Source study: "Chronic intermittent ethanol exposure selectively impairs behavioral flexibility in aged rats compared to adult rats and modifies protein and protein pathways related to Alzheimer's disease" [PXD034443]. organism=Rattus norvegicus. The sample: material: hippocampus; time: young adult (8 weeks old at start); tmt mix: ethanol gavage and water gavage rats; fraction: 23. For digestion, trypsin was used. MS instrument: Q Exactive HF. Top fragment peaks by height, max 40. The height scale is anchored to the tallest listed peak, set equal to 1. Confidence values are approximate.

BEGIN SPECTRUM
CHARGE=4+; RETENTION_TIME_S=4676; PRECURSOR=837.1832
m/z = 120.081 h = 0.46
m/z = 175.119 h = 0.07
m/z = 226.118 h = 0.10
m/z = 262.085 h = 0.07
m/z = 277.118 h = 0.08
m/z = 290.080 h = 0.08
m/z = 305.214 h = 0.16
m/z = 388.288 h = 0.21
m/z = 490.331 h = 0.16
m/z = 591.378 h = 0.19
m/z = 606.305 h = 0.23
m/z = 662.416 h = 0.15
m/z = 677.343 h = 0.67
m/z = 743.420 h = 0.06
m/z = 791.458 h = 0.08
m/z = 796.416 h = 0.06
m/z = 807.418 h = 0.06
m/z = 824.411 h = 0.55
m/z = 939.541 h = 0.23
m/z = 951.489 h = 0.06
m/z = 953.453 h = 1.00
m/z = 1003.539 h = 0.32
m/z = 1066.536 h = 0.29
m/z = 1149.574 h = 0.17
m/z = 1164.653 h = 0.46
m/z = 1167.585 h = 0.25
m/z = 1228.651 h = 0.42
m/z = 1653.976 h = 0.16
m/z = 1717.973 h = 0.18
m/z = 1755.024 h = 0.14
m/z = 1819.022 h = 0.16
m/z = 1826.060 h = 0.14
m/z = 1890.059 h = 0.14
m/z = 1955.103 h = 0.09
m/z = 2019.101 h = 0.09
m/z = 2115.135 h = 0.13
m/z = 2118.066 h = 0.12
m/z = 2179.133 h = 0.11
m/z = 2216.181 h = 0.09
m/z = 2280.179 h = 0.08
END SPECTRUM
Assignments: 175.119 y1 +R; 807.418 y6; 1003.539 y8 +PV; 1228.651 y10 +PQ; 1717.973 y12 +GK[TMTpro]; 1819.022 y13 +T; 1890.059 y14 +A; 2019.101 y15 +E; 2179.133 y16 +C[Carbamidomethyl]; 2280.179 y17 +T; 606.305 b3 +[TMTpro]-EGD; 677.343 b4 +A; 824.411 b5 +F; 953.453 b6 +E; 1066.536 b7 +L; 1167.585 b8 +T; 2118.066 b14; 743.420 y6-CH4SO; 939.541 y8-CH4SO; 1164.653 y10-CH4SO; 1653.976 y12-CH4SO; 1755.024 y13-CH4SO; 1826.060 y14-CH4SO; 1955.103 y15-CH4SO; 2115.135 y16-CH4SO; 2216.181 y17-CH4SO; 1149.574 b8-H2O; 796.416 a5; 226.118 int. PQ; 262.085 int. TC[Carbamidomethyl]; 277.118 int. FE; 290.080 int. C[Carbamidomethyl]E; 490.331 int. GK[TMTpro]; 591.378 int. TGK[TMTpro]; 662.416 int. ATGK[TMTpro]; 120.081 immonium F; 305.214 intact tag
Candidate: [TMTpro]-EGDAFELTC[Carbamidomethyl]EATGK[TMTpro]PQPVM[Oxidation]VTWVR
Chance of being right: 0.99
Error: +0.2 ppm; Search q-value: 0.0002; Protein: Cell adhesion molecule 1 (Cadm1, Q6AYP5); Location: 262-285; Residues whose order the peaks leave open: E1-D3, G13-K14, P15-Q16, P17-V18, M19-V23